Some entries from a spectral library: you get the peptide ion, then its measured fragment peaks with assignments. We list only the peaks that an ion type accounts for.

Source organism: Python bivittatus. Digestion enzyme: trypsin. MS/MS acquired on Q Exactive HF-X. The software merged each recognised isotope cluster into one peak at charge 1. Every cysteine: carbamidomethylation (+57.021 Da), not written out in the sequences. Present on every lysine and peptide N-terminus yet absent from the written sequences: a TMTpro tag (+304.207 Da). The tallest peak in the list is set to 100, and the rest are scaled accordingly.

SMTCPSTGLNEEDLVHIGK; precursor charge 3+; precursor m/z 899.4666
110.072/44 [immonium H] 223.155/13 [internal-HI-CO]
237.135/6 [internal-VH] 244.093/5 [internal-NE]
251.150/9 [internal-HI] 305.214/9 [tag ion]
350.218/4 [internal-LVH] 392.246/11 [b1]
451.320/19 [y1] 488.162/7 [internal-NEED]
508.341/100 [y2] 523.287/12 [b2]
606.324/3 [b3-H2O] 621.425/52 [y3]
624.335/17 [b3] 756.370/9 [a4]
758.484/77 [y4] 766.354/8 [b4-H2O]
784.365/59 [b4] 857.552/13 [y5]
950.444/4 [b6-H2O] 968.449/16 [b6]
970.636/4 [y6] 1051.488/7 [b7-H2O]
1069.497/14 [b7] 1085.662/7 [y7]
1108.509/13 [b8-H2O] 1126.518/16 [b8]
1211.606/3 [a9] 1214.702/3 [y8]
1239.603/19 [b9] 1353.645/5 [b10]
1457.791/3 [y10] 1482.686/13 [b11]
1726.753/12 [b13] 1839.841/7 [b14]
1913.030/5 [y15] 1938.908/11 [b15]
2075.967/8 [b16]
Conf.: confident

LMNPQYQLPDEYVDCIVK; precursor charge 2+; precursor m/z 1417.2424
136.076/3 [immonium Y] 226.119/7 [internal-PQ]
305.214/21 [tag ion] 342.129/5 [internal-PDE]
389.182/2 [internal-PQY] 390.303/16 [a1]
418.299/47 [b1] 451.320/65 [y1]
505.194/5 [internal-PDEY] 517.241/9 [internal-PQYQ]
549.338/35 [b2] 550.389/34 [y2]
604.262/3 [internal-PDEYV] 630.325/5 [internal-PQYQL]
635.386/13 [a3] 663.381/100 [b3]
663.470/12 [y3] 719.288/3 [internal-PDEYVD]
760.434/5 [b4] 823.502/36 [y4]
860.493/6 [a5] 871.471/3 [b5-NH3]
888.491/35 [b5] 938.531/10 [y5]
1023.559/12 [a6] 1037.601/10 [y6]
1051.555/30 [b6] 1179.615/59 [b7]
1200.656/7 [y7] 1275.672/4 [b8-NH3]
1329.701/12 [y8] 1654.868/18 [y11]
Conf.: confident

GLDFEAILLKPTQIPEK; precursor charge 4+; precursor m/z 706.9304
120.081/15 [immonium F] 181.097/2 [internal-PT-H2O]
199.108/3 [internal-PT] 199.180/2 [internal-IL-CO]
227.103/2 [internal-PE] 227.175/2 [internal-IL]
230.113/1 [internal-TQ] 242.150/1 [internal-QI]
277.118/6 [internal-FE] 298.213/2 [internal-AIL]
305.214/23 [tag ion] 309.156/12 [internal-PTQ-H2O]
327.166/14 [internal-PTQ] 362.235/2 [b1]
440.250/4 [internal-PTQI] 451.320/22 [y1]
475.320/3 [b2] 530.364/2 [internal-KP]
546.394/16 [internal-LK] 562.353/1 [a3]
580.361/7 [y2] 590.347/30 [b3]
659.477/15 [internal-LLK] 677.415/100 [y3]
737.415/25 [b4] 759.468/2 [internal-KPTQ]
772.560/2 [internal-ILLK] 790.500/5 [y4]
866.458/53 [b5] 937.495/88 [b6]
1009.602/1 [b13-NH3++] 1050.579/22 [b7]
1098.643/2 [y7-H2O] 1116.659/21 [y7]
1163.662/9 [b8] 1276.745/5 [b9]
1548.959/13 [y8] 1662.045/9 [y9]
1681.054/5 [a10] 1709.049/37 [b10]
1775.122/7 [y10]
Conf.: confident